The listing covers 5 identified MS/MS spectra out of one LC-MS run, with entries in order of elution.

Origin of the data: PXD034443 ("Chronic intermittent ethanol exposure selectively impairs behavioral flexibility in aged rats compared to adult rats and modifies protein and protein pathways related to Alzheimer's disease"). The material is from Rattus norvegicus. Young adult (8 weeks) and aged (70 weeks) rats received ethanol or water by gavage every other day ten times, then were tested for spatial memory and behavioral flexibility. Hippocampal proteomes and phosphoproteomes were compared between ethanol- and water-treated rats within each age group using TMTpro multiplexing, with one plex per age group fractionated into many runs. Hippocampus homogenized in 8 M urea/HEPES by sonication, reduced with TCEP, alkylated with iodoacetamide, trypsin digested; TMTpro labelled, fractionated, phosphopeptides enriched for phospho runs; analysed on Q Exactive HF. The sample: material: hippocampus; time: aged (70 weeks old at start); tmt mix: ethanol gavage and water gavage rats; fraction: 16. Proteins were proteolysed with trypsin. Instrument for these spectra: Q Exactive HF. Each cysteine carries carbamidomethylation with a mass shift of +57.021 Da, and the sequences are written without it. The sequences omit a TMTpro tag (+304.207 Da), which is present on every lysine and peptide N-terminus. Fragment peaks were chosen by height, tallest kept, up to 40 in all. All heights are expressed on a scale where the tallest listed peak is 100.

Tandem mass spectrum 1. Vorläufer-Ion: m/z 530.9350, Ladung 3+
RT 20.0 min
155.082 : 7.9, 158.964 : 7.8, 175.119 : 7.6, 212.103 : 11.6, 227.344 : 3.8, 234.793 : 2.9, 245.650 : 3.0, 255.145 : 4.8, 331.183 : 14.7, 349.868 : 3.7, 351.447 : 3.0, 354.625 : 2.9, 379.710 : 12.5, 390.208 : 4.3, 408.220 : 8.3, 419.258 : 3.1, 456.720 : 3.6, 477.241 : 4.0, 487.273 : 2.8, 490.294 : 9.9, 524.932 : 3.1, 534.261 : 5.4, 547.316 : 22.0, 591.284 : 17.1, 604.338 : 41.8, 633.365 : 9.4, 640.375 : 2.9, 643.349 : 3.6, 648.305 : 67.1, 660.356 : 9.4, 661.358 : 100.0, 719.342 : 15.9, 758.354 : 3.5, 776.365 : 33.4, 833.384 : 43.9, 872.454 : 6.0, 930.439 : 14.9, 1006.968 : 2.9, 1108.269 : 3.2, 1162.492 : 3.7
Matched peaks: 175.119 is y1, 390.208 is y3, 477.241 is y4, 534.261 is y5, 591.284 is y6, 648.305 is y7, 719.342 is y8, 776.365 is y9, 833.384 is y10, 930.439 is y11, 419.258 is b2, 490.294 is b3, 547.316 is b4, 604.338 is b5, 661.358 is b6, 872.454 is b9, 758.354 is y9-18, 456.720 is y11-18(2+), 643.349 is b6-18, 633.365 is a6, 524.932 is precursor-18(3+), 155.082 is GP internal, 212.103 is GGP internal
Shortlist:
1) GGAGGGPGGAGGGSSQR (near certain, 99%)
Theoretical neutral mass: 1589.7831 Da
Precursor error: +0.1 ppm
Backbone bonds with an ion: 14 of 16
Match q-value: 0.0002
Stretches of unproven order: G1-G2, S15-Q16

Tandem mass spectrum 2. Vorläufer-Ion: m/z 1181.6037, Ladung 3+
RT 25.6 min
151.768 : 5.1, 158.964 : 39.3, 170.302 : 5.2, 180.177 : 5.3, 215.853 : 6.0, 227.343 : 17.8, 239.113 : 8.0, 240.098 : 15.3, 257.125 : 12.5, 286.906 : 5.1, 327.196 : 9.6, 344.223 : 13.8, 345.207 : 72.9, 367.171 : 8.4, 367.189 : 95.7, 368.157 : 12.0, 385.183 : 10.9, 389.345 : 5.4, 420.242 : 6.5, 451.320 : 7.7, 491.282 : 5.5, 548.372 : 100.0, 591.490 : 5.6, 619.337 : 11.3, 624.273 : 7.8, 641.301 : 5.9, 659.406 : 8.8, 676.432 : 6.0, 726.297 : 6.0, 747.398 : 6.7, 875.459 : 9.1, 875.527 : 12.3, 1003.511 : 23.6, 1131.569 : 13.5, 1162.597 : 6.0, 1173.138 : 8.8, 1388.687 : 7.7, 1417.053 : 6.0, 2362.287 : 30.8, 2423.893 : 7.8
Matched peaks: 451.320 is y1, 548.372 is y2, 676.432 is y3, 875.527 is y5, 420.242 is b1, 491.282 is b2, 619.337 is b3, 747.398 is b4, 875.459 is b5, 1003.511 is b6, 1131.569 is b7, 659.406 is y3-17, 385.183 is QQQ internal
Shortlist:
1) DAQQQQQQQQQQQQQQQQQAQQPK (very likely, 90%)
Theoretical neutral mass: 3541.7867 Da
Precursor error: +0.7 ppm
Backbone bonds with an ion: 11 of 23
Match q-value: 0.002
Stretches of unproven order: A20-Q21

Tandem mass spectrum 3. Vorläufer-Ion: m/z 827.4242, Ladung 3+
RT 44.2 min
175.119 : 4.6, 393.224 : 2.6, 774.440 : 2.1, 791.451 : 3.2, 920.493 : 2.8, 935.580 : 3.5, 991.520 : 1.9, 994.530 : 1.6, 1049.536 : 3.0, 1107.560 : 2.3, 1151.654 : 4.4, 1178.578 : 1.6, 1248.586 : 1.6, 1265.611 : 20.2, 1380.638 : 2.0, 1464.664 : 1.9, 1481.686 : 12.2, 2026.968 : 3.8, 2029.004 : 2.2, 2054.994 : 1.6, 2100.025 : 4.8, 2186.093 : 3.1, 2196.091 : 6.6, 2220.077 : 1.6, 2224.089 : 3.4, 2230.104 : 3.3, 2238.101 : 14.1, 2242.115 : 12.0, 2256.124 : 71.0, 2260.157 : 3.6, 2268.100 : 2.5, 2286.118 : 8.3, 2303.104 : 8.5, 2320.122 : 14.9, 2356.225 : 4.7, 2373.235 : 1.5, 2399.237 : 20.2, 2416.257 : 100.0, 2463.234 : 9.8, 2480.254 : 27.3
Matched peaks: 175.119 is y1, 393.224 is y3, 791.451 is y6, 920.493 is y7, 1049.536 is y8, 1178.578 is y9, 1265.611 is y10, 1380.638 is y11, 1481.686 is y12, 2029.004 is y14, 1248.586 is y10-17, 1464.664 is y12-17, 935.580 is b3-64, 1151.654 is b5-64, 2480.254 is precursor
Shortlist:
1) M(ox)KDTDSEEEIREAFR (near certain, 99%)
Theoretical neutral mass: 2479.2510 Da
Precursor error: -0.1 ppm
Backbone bonds with an ion: 10 of 14
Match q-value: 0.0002
Stretches of unproven order: K2-D3, I10-E12, A13-F14

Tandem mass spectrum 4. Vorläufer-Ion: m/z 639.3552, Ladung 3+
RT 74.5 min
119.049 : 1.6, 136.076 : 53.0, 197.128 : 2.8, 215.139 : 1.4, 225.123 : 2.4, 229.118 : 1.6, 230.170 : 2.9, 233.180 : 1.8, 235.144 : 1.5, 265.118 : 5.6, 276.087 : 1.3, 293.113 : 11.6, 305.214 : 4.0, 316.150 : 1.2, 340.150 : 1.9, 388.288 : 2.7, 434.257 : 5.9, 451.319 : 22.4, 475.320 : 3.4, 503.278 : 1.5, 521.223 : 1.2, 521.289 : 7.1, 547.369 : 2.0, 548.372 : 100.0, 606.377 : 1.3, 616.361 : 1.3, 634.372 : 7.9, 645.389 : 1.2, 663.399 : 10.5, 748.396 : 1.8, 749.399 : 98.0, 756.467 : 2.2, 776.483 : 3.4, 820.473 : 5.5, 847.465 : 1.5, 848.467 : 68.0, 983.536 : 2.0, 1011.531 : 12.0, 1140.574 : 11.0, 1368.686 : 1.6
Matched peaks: 451.319 is y1, 548.372 is y2, 663.399 is y3, 776.483 is y4, 434.257 is b1, 521.289 is b2, 634.372 is b3, 749.399 is b4, 848.467 is b5, 1011.531 is b6, 1140.574 is b7, 1368.686 is b9, 645.389 is y3-18, 503.278 is b2-18, 616.361 is b3-18, 606.377 is a3, 820.473 is a5, 983.536 is a6, 229.118 is LD internal, 265.118 is YE-28 internal, 293.113 is YE internal, 316.150 is SLD internal, 521.223 is YELD internal, 136.076 is imm. Y, 305.214 is whole tag
Shortlist:
1) ESLDVYELDPK (near certain, 99%)
Theoretical neutral mass: 1915.0436 Da
Precursor error: +0.1 ppm
Backbone bonds with an ion: 10 of 10
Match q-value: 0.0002
Stretches of unproven order: none

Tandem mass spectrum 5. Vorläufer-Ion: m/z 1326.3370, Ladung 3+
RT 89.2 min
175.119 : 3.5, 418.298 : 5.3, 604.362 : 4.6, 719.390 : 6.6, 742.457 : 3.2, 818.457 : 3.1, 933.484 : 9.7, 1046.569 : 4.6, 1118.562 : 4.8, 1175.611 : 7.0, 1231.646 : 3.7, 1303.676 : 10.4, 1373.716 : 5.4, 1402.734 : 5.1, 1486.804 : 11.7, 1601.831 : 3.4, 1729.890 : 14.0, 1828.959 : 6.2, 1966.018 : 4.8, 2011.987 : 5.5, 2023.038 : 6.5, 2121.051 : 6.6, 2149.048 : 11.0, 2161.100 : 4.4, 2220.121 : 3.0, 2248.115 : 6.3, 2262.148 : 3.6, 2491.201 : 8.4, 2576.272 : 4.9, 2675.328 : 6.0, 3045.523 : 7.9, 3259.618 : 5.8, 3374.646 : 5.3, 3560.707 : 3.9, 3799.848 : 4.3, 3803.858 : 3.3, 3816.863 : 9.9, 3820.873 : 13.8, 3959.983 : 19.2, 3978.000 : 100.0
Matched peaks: 175.119 is y1, 742.457 is y7, 1118.562 is y10, 1231.646 is y11, 1373.716 is y13, 1486.804 is y14, 1601.831 is y15, 1729.890 is y17, 1828.959 is y18, 1966.018 is y19, 2023.038 is y20, 418.298 is b1, 604.362 is b3, 719.390 is b4, 818.457 is b5, 933.484 is b6, 1046.569 is b7, 1175.611 is b8, 1303.676 is b9, 1402.734 is b10, 2011.987 is b16, 2149.048 is b17, 2248.115 is b18, 2491.201 is b21, 2675.328 is b23, 2121.051 is a17, 2220.121 is a18
Shortlist:
1) LADDVDLEQVANETHGHVGADLAALCSEAALQAIR (near certain, 99%)
Theoretical neutral mass: 3975.9921 Da
Precursor error: -0.7 ppm
Backbone bonds with an ion: 21 of 34
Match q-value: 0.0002
Stretches of unproven order: A2-D3, A11-H15, G19-A20, C26-E28, A29-I34